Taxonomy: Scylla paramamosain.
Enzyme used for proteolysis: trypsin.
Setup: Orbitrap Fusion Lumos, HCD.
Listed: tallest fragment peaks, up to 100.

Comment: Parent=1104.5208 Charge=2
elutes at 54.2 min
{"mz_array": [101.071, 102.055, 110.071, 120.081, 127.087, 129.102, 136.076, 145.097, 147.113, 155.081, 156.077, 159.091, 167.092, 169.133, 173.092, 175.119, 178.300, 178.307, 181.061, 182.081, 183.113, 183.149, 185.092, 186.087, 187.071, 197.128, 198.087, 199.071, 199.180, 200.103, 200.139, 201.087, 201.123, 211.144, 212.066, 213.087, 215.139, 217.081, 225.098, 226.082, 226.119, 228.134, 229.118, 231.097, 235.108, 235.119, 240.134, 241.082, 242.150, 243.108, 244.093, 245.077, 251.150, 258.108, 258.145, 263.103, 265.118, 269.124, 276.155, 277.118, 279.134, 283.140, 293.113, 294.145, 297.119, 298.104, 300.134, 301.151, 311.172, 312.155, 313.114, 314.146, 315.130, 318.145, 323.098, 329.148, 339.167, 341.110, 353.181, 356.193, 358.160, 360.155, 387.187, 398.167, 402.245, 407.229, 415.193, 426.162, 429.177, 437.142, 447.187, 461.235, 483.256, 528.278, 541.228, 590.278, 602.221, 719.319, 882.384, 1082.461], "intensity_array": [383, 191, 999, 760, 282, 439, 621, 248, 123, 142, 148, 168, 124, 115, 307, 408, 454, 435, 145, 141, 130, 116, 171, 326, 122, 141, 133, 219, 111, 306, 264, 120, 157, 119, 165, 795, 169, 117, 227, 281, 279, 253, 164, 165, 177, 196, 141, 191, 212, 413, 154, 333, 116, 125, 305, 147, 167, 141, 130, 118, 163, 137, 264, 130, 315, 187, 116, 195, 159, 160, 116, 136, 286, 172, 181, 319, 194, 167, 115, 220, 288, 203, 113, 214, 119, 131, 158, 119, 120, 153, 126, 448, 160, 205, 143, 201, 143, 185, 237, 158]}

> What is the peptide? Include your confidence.
  TAQNLIDEIQAEYEEGQEK (secure, 99%)

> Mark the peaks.
101.071: immonium Q
102.055: immonium E
129.102: y1-H2O
136.076: immonium Y
145.097: a2
147.113: y1
155.081: b2-H2O
173.092: b2
258.145: y2-H2O
276.155: y2
283.140: b3-H2O
301.151: b3
387.187: y3-NH3
398.167: b4-NH3
415.193: b4
461.235: y4
528.278: b5
590.278: y5
719.319: y6
882.384: y7
1082.461: y9